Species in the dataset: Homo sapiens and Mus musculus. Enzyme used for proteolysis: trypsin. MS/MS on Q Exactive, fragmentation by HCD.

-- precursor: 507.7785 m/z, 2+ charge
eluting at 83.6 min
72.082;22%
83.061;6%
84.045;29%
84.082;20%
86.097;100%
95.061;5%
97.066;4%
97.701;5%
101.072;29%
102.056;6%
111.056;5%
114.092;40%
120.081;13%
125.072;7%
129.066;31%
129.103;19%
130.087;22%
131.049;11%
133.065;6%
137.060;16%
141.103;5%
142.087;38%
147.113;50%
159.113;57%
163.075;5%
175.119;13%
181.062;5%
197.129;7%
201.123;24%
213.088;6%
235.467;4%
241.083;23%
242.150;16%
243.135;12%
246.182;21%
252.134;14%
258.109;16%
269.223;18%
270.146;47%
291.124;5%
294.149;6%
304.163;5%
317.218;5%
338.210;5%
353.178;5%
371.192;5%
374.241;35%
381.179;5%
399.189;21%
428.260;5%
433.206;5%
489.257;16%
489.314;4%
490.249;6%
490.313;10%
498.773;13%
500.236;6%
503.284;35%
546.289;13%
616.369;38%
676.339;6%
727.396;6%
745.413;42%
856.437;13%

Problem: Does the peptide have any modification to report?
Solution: Yes, modified as follows: formylation on the N-terminus.

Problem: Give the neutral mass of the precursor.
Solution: 1013.542 Da, found by subtracting 1.00728 from the m/z and multiplying the difference by 2.

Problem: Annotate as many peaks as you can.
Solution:
m/z 72.082: Imm-V
m/z 84.045: Imm-E-H2O
m/z 84.082: Imm-K-NH3
m/z 86.097: Imm-L/I
m/z 101.072: Imm-Q
m/z 102.056: Imm-E
m/z 114.092: a1
m/z 129.066: int GA
m/z 129.103: y1-H2O
m/z 130.087: y1-NH3
m/z 142.087: b1
m/z 147.113: y1
m/z 242.150: a2
m/z 243.135: int EL
m/z 246.182: y2
m/z 252.134: b2-H2O
m/z 258.109: int QE
m/z 270.146: b2
m/z 317.218: y3
m/z 371.192: a3
m/z 374.241: y4
m/z 381.179: b3-H2O
m/z 399.189: b3
m/z 498.773: parent-H2O²⁺
m/z 500.236: int QELE
m/z 503.284: y5
m/z 616.369: y6
m/z 727.396: y7-H2O
m/z 745.413: y7
m/z 856.437: y8-NH3

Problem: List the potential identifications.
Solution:
  (fo)-LQELEGAVK (0.85)
  something unlisted (0.15)

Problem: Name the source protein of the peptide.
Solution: Myosin-10 (MYH10, P35580, Homo sapiens), residues 1801 to 1809; it is shared, with other genes numbering 1.

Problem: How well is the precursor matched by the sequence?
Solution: Using the theoretical m/z of 507.7769, one obtains an error of +3.1 ppm.